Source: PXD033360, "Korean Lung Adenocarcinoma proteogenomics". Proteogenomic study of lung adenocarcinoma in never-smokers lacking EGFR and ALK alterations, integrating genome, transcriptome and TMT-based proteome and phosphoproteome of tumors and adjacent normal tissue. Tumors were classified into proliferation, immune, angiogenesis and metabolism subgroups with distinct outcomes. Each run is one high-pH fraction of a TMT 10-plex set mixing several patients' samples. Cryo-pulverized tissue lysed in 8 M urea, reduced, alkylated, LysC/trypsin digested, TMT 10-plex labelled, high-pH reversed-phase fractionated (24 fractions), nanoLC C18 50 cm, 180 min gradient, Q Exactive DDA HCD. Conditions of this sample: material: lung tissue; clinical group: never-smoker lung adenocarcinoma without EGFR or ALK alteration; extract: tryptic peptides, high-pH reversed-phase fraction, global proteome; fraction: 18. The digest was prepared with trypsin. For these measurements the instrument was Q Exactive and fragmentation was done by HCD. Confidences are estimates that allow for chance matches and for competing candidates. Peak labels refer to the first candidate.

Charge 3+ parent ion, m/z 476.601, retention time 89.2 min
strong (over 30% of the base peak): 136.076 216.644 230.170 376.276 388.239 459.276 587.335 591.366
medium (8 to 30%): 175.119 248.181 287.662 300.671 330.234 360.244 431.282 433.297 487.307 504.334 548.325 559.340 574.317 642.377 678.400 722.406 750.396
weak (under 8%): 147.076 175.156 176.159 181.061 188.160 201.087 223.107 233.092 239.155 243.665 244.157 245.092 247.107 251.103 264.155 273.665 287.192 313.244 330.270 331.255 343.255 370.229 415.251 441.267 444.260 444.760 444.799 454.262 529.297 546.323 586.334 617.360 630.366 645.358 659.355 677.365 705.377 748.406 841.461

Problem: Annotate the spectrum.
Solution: Imm-Y at 136.08, internal YS-CO at 223.11, whole tag at 230.17, internal YS-H2O at 233.09, y2-NH3^2 at 244.16, internal YS at 251.10, b1 at 287.19, a2 at 360.24, b2-H2O at 370.23, y1 at 376.28, b2 at 388.24, a3 at 431.28, b3-H2O at 441.27, b3 at 459.28, y2-NH3 at 487.31, y2 at 504.33, a4 at 559.34, b4 at 587.34, y3 at 591.37, y4 at 678.40, a5 at 722.41, b5 at 750.40, y5 at 841.46

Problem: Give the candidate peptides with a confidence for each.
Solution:
* (tmt)-GTAQYSSQK(tmt) - 0.99